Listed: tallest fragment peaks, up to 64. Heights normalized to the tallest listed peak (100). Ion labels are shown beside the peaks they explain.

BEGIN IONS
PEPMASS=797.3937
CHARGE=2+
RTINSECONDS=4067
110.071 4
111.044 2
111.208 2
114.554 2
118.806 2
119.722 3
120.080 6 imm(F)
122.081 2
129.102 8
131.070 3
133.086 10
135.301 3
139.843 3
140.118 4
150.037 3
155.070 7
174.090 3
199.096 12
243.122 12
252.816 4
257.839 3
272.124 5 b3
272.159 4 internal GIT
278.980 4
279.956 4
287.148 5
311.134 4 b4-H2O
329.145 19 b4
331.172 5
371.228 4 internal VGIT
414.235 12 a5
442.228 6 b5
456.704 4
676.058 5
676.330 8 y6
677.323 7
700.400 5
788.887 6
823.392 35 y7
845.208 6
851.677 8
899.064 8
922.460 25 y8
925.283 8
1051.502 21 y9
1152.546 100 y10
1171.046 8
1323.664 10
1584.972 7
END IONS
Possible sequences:
- GDVGITEVFSDRADL, 99%
Mods: none | Elemental formula: C68H108N18O26 | Calculated monoisotopic mass: 1592.7682 Da | Explained intensity: 56% | Bond coverage: 7 of 14 | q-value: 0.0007 | Protein match: Alpha-1-antiproteinase (SERPINA1, P34955) | Location: 326-340 | Protein's organism: Bos taurus | Measured neutral mass: 1592.773 Da | Order not fixed by the main ion series: G1-V3, S10-L15

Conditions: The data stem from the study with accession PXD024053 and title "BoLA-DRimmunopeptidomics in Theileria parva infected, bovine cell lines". Species sampled: Bos taurus. Digestion: none; peptides measured without protease treatment.